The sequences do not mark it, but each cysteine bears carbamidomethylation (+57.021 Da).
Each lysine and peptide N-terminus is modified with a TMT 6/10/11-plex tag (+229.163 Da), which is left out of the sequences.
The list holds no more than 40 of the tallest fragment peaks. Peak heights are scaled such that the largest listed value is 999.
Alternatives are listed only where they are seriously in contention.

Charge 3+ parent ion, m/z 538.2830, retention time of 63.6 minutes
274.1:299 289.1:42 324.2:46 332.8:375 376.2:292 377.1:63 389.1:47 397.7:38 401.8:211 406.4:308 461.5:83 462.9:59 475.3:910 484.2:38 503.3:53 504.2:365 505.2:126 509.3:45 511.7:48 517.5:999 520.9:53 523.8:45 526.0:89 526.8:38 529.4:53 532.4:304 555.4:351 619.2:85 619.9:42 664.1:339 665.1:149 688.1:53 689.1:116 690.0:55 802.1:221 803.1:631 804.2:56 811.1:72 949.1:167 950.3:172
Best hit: NCGQLFCQK
P(correct): 0.99
Runners-up: none found
Modifications: only the fixed ones
Theoretical neutral mass: 1611.8267 Da
Mass error: +0.3 ppm
Backbone bonds with an ion: 5 of 8
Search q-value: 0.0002
Neutral mass: 1611.827 Da
Explained peaks:
y(3)^2	332.8
y(1)	376.2
y(1) isotope	377.1
b(5)^2	401.8
y(4)^2	406.4
y(5)^2	462.9
b(6)^2	475.3
y(2)	504.2
y(2) isotope	505.2
precursor-H2O^3	532.4
y(7)^2 or b(7)^2	555.4
b(8)^2	619.2
y(3)	664.1
y(3) isotope	665.1
b(4)	689.1
b(4) isotope	690.0
b(5)	802.1
y(4)	811.1
b(6)	949.1

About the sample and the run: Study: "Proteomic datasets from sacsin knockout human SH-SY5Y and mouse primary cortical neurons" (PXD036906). Sample species: Mus musculus. Cleavage enzyme: trypsin. Acquired with CID fragmentation. The fragment scans are low resolution (about ±0.5 m/z).